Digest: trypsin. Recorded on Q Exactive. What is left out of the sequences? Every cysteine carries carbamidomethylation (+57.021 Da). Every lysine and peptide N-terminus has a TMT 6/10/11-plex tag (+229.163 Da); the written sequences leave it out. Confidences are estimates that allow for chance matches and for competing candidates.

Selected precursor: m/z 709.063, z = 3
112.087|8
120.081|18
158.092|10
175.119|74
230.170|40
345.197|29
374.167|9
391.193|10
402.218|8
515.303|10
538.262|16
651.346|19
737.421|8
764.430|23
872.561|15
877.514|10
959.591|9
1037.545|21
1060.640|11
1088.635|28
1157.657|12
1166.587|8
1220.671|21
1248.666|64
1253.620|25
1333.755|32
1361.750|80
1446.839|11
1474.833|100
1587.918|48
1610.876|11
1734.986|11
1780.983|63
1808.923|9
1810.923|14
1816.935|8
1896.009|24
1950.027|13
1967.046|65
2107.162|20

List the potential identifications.
DGLKSECILLFSER (prob. 0.99)

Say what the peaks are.
112.087 imm(R-NH3), 120.081 imm(F), 158.092 y1-NH3, 175.119 y1, 230.170 intact tag, 345.197 b1, 374.167 y3-NH3, 391.193 y3, 402.218 b2, 515.303 b3, 538.262 y4, 651.346 y5, 764.430 y6, 872.561 b4, 877.514 y7, 959.591 b5, 1037.545 y8, 1060.640 a6, 1088.635 b6, 1166.587 y9, 1220.671 a7, 1248.666 b7, 1253.620 y10, 1333.755 a8, 1361.750 b8, 1446.839 a9, 1474.833 b9, 1587.918 b10, 1610.876 y11, 1734.986 b11, 1780.983 y13